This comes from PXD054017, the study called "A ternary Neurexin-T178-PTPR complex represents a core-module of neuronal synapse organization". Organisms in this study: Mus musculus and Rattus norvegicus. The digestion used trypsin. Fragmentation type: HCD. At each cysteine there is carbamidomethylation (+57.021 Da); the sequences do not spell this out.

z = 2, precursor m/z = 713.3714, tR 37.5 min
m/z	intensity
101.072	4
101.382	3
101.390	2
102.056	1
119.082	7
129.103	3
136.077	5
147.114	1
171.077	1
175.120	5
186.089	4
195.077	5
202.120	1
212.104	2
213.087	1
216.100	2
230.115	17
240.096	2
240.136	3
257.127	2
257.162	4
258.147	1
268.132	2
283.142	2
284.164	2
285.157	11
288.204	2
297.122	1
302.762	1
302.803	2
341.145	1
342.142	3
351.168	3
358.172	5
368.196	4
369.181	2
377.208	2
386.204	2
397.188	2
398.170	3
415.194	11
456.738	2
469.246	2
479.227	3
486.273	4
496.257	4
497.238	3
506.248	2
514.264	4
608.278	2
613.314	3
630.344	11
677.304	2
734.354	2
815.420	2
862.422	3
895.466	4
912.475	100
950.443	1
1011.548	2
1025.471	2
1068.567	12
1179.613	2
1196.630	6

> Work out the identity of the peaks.
175.120 -> y1 +R; 288.204 -> y2 +L; 630.344 -> y5 +PMN; 815.420 -> y7 +GQ; 912.475 -> y8 +P; 456.738 -> y8²⁺; 1011.548 -> y9 +V; 1068.567 -> y10 +G; 1196.630 -> y11 +Q; 230.115 -> b2 +TQ; 358.172 -> b3 +Q; 415.194 -> b4 +G; 514.264 -> b5 +V; 613.314 -> y5-NH3; 1179.613 -> y11-NH3; 212.104 -> b2-H2O; 213.087 -> b2-NH3; 341.145 -> b3-NH3; 397.188 -> b4-H2O; 398.170 -> b4-NH3; 496.257 -> b5-H2O; 497.238 -> b5-NH3; 202.120 -> a2; 186.089 -> internal-QG; 257.127 -> internal-QQ; 283.142 -> internal-PGQ; 285.157 -> internal-QGV; 101.072 -> imm. Q

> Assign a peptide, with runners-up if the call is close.
TQQGVPGQPMNLR (prob. 99%)

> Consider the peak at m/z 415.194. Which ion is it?
m/z 415.194, ion b4, the first 4 residues (TQQG), charge 1+.

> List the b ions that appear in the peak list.
b2, b3, b4 and b5.

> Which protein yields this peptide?
Receptor-type tyrosine-protein phosphatase S (Ptprs, B0V2N1, Mus musculus), residues 507 to 519; it is shared, with other genes numbering 4.